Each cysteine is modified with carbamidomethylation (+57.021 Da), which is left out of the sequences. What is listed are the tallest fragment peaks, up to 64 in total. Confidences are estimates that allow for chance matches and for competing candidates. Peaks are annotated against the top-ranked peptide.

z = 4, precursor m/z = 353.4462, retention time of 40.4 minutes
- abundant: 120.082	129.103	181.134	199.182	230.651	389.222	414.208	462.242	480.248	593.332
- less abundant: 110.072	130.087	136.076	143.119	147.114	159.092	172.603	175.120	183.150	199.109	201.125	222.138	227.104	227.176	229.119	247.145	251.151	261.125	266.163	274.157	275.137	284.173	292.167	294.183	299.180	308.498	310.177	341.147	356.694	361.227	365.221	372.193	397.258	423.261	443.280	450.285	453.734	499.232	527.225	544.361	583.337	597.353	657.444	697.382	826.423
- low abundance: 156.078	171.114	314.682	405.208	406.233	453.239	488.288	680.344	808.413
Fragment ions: 147.114 is y1+ +K, 284.173 is y2+ +H, 397.258 is y3+ +L, 583.337 is y4+ +W, 697.382 is y5+ +N, 826.423 is y6+ +E, 462.242 is y7++ +P, 308.498 is y7+++, 292.167 is b2+ +KY, 389.222 is b3+ +P, 488.288 is b4+ +V, 129.103 is y1-H2O+, 130.087 is y1-NH3+, 266.163 is y2-H2O+, 808.413 is y6-H2O+, 453.239 is y7-H2O++, 453.734 is y7-NH3++, 274.157 is b2-H2O+, 275.137 is b2-NH3+, 372.193 is b3-NH3+, 361.227 is a3+, 294.183 is internal PVP, 341.147 is internal PEN, 527.225 is internal PENW, 110.072 is immonium H, 136.076 is immonium Y, 159.092 is immonium W
Possible peptides:
* KYPVPENWLHK: 99%
Modifications: none | Share of listed intensity explained: 45% | Taxon: Homo sapiens | Measured neutral mass: 1409.756 Da | Order taken from the database: K1-Y2

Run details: This sample is of Homo sapiens origin. Acquired with HCD fragmentation.